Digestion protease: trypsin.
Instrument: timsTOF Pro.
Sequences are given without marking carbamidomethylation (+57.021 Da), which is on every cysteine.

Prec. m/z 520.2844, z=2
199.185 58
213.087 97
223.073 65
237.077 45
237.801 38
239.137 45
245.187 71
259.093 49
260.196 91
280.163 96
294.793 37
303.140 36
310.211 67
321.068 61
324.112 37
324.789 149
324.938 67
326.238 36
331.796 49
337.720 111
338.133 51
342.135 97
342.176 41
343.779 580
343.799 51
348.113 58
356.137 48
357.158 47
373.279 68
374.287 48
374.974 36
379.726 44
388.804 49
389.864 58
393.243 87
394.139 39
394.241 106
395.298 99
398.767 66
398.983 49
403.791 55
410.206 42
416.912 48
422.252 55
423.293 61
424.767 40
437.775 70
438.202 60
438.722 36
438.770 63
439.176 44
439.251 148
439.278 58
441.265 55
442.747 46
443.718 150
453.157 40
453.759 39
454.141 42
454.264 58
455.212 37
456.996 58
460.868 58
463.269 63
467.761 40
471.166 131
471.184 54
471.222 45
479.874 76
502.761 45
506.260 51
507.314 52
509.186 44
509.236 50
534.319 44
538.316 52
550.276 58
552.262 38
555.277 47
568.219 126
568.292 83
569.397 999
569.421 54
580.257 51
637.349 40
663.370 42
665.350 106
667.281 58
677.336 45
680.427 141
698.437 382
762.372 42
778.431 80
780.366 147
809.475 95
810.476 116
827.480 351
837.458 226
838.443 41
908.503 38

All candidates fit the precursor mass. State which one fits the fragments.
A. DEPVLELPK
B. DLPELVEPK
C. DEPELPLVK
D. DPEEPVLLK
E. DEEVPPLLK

Chosen: D (DPEEPVLLK). Totals of matched b and y ions: 2 for A, 2 for B, 4 for C, 11 for D and 4 for E.

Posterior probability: 99%
Annotated peaks: b2+ 213.087 | y2+ 260.196 | PVL internal 310.211 | b3-H2O+ 324.112 | VLL internal 326.238 | b3+ 342.135 | y3+ 373.279 | PVLL internal 423.293 | EPVL internal 439.251 | b4-H2O+ 453.157 | y8-H2O++ 453.759 | y8-NH3++ 454.264 | EEPV internal 455.212 | b4+ 471.166 | PEEPV internal 552.262 | b5+ 568.219 | y5+ 569.397 | b6+ 667.281 | y6-H2O+ 680.427 | y6+ 698.437 | b7-H2O+ 762.372 | b7+ 780.366 | y7-H2O+ 809.475 | y7+ 827.480